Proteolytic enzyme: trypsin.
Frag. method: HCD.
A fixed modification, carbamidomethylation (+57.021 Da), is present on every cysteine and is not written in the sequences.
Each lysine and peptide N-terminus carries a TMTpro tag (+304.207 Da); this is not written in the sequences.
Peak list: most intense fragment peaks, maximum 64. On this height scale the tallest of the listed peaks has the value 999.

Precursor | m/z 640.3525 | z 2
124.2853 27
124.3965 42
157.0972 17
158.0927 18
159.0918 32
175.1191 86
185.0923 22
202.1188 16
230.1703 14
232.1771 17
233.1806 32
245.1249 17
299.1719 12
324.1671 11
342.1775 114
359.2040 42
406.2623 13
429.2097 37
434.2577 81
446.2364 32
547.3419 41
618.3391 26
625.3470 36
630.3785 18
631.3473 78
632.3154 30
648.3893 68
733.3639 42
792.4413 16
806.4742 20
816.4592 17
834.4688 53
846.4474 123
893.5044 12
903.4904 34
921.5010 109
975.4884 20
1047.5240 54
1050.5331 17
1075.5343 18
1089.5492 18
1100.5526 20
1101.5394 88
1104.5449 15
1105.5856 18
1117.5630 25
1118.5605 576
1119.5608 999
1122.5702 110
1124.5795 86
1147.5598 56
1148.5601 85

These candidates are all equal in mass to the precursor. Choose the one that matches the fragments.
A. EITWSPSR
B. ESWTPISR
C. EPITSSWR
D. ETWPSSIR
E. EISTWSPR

A fits best.

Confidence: very strong
Assigned peaks:
y7: 846.4474
y3-NH3: 342.1775
b5: 921.5010
y1: 175.1191
b1: 434.2577
prec-H2O++: 631.3473
b3: 648.3893
b4: 834.4688
y3: 359.2040
y6: 733.3639
b2: 547.3419
y4-NH3: 429.2097
b5-H2O: 903.4904
y4: 446.2364
imm W: 159.0918
y5: 632.3154
a4: 806.4742
b3-H2O: 630.3785
b7: 1105.5856
y1-NH3: 158.0927
b4-H2O: 816.4592
y2-NH3: 245.1249
a1: 406.2623
a5: 893.5044